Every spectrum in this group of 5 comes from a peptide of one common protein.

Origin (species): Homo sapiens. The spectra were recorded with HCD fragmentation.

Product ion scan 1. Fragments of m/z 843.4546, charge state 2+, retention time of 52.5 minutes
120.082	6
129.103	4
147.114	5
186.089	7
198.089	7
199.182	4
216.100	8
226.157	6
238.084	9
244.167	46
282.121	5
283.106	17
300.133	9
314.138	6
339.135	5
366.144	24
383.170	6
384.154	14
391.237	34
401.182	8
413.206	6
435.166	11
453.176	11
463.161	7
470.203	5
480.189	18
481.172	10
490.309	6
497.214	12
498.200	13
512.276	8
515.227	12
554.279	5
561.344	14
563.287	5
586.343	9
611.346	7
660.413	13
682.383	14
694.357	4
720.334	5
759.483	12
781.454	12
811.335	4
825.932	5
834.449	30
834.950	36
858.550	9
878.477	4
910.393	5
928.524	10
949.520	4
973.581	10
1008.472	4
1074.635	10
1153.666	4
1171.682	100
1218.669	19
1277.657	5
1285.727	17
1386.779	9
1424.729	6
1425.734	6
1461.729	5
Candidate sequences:
  QGNTNPTDVVVAVFPK (very strong)
Identified fragments: 120.082 F immonium, 129.103 y1-H2O, 147.114 y1, 186.089 b2, 198.089 internal-NT-H2O, 216.100 internal-NT, 226.157 y2-H2O, 244.167 y2, 282.121 b3-H2O, 283.106 b3-NH3, 300.133 b3, 314.138 internal-PTD, 383.170 b4-H2O, 384.154 b4-NH3, 391.237 y3, 401.182 b4, 413.206 internal-PTDV, 490.309 y4, 497.214 b5-H2O, 498.200 b5-NH3, 512.276 internal-PTDVV, 515.227 b5, 561.344 y5, 586.343 y11²⁺, 611.346 internal-PTDVVV, 660.413 y6, 759.483 y7, 811.335 b8-NH3, 834.449 precursor-H2O²⁺, 834.950 precursor-H2O²⁺ isotope, 858.550 y8, 910.393 b9-NH3, 973.581 y9, 1008.472 b10-H2O, 1074.635 y10, 1153.666 y11-H2O, 1171.682 y11, 1277.657 b13-H2O, 1285.727 y12, 1386.779 y13, 1424.729 b14-H2O, 1425.734 b14-H2O isotope

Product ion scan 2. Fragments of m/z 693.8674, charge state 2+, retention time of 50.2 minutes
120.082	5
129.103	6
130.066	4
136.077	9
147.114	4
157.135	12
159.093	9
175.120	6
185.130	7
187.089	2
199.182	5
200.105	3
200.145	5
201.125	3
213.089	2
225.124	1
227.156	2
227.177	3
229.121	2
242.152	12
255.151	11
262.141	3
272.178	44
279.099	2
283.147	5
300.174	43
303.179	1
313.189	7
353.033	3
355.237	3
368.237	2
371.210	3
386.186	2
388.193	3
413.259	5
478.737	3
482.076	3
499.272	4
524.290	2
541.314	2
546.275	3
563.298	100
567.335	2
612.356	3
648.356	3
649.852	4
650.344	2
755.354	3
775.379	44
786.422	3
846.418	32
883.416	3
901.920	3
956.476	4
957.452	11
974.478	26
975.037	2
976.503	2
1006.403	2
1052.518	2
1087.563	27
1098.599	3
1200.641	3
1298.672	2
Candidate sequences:
  WLIQAPDPYQR (very strong)
Identified fragments: 136.077 Y immonium, 159.093 W immonium, 175.120 y1, 199.182 internal-LI-CO, 200.105 internal-QA, 213.089 internal-PD, 227.177 internal-LI, 242.152 internal-IQ, 272.178 a2, 300.174 b2, 303.179 y2, 313.189 internal-IQA, 355.237 internal-LIQ, 388.193 y6²⁺, 413.259 b3, 478.737 y8-H2O²⁺, 524.290 b4-NH3, 541.314 b4, 546.275 y4-NH3, 563.298 y4, 612.356 b5, 775.379 y6, 846.418 y7, 957.452 y8-NH3, 974.478 y8, 1087.563 y9, 1200.641 y10

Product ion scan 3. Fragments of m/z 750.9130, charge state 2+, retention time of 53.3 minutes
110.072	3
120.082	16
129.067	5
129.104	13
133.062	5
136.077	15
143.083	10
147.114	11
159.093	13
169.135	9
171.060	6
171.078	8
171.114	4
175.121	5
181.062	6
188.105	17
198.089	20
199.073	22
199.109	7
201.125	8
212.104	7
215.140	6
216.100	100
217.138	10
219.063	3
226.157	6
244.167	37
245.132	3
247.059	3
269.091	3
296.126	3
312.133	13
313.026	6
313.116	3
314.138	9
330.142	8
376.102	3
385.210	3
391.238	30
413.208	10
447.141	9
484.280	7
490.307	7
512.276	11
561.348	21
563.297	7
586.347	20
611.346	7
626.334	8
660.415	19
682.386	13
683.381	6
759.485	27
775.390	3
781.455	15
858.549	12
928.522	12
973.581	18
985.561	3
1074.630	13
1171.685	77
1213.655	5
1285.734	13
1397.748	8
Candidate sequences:
  NTNPTDVVVAVFPK (very strong)
Identified fragments: 120.082 F immonium, 129.104 y1-H2O, 147.114 y1, 171.114 internal-VA, 188.105 a2, 198.089 b2-H2O, 199.073 b2-NH3, 199.109 internal-PT, 212.104 internal-NP, 216.100 b2, 226.157 y2-H2O, 244.167 y2, 245.132 internal-FP, 296.126 internal-PTD-H2O, 312.133 b3-H2O, 313.116 b3-NH3, 314.138 internal-PTD, 330.142 b3, 391.238 y3, 413.208 internal-PTDV, 490.307 y4, 512.276 internal-PTDVV, 561.348 y5, 586.347 y11²⁺, 611.346 internal-PTDVVV, 660.415 y6, 759.485 y7, 858.549 y8, 973.581 y9, 1074.630 y10, 1171.685 y11, 1285.734 y12

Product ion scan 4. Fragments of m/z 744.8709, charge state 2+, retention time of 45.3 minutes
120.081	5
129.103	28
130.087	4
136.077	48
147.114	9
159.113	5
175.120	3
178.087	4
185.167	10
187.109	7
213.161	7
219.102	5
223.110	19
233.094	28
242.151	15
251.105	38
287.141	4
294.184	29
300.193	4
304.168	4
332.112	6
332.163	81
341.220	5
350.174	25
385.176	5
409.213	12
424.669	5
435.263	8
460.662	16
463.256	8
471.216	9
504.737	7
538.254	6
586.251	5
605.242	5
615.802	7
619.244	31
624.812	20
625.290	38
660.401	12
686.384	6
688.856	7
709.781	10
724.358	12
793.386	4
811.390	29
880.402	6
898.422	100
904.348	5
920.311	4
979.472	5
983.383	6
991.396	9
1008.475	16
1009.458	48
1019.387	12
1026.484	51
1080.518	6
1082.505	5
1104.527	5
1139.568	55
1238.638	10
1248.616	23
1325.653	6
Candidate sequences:
  YSVLQSSVSEDFK (very strong)
Identified fragments: 120.081 F immonium, 129.103 y1-H2O, 130.087 y1-NH3, 136.077 Y immonium, 147.114 y1, 159.113 internal-SV-CO, 185.167 internal-VL-CO, 187.109 internal-SV, 213.161 internal-VL, 223.110 a2, 233.094 b2-H2O, 242.151 internal-LQ, 251.105 b2, 294.184 y2, 300.193 internal-SVL, 332.112 internal-SED, 332.163 b3-H2O, 341.220 internal-VLQ, 350.174 b3, 409.213 y3, 435.263 a4, 463.256 b4, 504.737 y9-H2O²⁺, 538.254 y4, 625.290 y5, 724.358 y6, 793.386 y7-H2O, 811.390 y7, 898.422 y8, 1008.475 y9-H2O, 1009.458 y9-NH3, 1026.484 y9, 1139.568 y10, 1238.638 y11

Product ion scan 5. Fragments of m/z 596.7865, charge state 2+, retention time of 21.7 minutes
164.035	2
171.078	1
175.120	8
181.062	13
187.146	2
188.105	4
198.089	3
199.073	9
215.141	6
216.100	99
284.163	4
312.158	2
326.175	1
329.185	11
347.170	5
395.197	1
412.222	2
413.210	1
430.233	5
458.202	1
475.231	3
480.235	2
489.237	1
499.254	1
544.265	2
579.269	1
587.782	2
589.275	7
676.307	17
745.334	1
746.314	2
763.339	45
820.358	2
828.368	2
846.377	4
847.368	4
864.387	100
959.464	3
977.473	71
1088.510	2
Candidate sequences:
  SQITSSNQGDR (very strong)
Identified fragments: 175.120 y1, 187.146 internal-IT-CO, 188.105 a2, 198.089 b2-H2O, 199.073 b2-NH3, 215.141 internal-IT, 216.100 b2, 312.158 b3-NH3, 329.185 b3, 347.170 y3, 412.222 b4-H2O, 413.210 b4-NH3, 430.233 b4, 458.202 y4-NH3, 475.231 y4, 480.235 y9-H2O²⁺, 489.237 y9²⁺, 499.254 b5-H2O, 544.265 y10-H2O²⁺, 587.782 precursor-H2O²⁺, 589.275 y5, 676.307 y6, 745.334 y7-H2O, 746.314 y7-NH3, 763.339 y7, 846.377 y8-H2O, 847.368 y8-NH3, 864.387 y8, 959.464 y9-H2O, 977.473 y9, 1088.510 y10-NH3

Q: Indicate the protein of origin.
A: Neuropilin-1 (NRP1, O14786).

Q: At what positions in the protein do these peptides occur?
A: WLIQAPDPYQR (56-66), YSVLQSSVSEDFK (262-274), QGNTNPTDVVVAVFPK (382-397), NTNPTDVVVAVFPK (384-397), SQITSSNQGDR (445-455).

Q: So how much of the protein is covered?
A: 6% coverage, from 51 of 923 residues.